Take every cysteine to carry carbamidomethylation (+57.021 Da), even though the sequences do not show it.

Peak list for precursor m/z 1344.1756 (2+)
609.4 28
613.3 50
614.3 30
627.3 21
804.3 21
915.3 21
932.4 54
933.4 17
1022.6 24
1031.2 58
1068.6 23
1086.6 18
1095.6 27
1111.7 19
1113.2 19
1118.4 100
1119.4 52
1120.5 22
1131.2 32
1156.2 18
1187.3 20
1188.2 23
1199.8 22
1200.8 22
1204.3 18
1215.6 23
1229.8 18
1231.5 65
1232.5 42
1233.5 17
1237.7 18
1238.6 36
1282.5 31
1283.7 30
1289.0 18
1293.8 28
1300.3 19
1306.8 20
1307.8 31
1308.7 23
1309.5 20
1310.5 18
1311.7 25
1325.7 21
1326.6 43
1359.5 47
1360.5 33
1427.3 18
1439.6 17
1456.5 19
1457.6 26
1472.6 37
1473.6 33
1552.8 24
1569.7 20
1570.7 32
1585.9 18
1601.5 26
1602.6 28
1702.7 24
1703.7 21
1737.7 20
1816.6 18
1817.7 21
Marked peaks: 804.3 -> y6 | 932.4 -> y7 +Q | 1118.4 -> y8 +W | 1231.5 -> y9 +L | 1359.5 -> y10 +Q | 1472.6 -> y11 +L | 1601.5 -> y12 +E | 1702.7 -> y13 +T | 1816.6 -> y14 +N | 1031.2 -> y16++ +PF | 1095.6 -> y17++ +E | 1131.2 -> y18++ +A | 627.3 -> b6 | 1086.6 -> b10 | 1215.6 -> b11 +E | 1569.7 -> b14 +LQL | 915.3 -> y7-NH3 | 609.4 -> b6-H2O | 1068.6 -> b10-H2O | 1439.6 -> b13-NH3 | 1552.8 -> b14-NH3 | 933.4 -> y7 isotope | 1119.4 -> y8 isotope | 1232.5 -> y9 isotope | 1360.5 -> y10 isotope | 1473.6 -> y11 isotope | 1602.6 -> y12 isotope | 1703.7 -> y13 isotope | 1817.7 -> y14 isotope
Ranked matches:
* IVTIAEPFNTELQLWQM(+15.99)ESFFK, 99%
PTMs: oxidation on M17 | Intensity explained: 53% | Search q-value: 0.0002 | From protein: Aminopeptidase (ENPEP, F6XRR6) | Taxon: Equus caballus | Neutral mass: 2686.337 Da | Stretches of unproven order: I1-I4, P7-F8, M17-K22

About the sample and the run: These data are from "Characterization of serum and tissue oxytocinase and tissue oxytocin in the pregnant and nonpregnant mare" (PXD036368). The sample was obtained from Equus caballus. The digesting enzyme was trypsin. Source instrument: Orbitrap Fusion. Fragment m/z values are accurate only to about 0.5.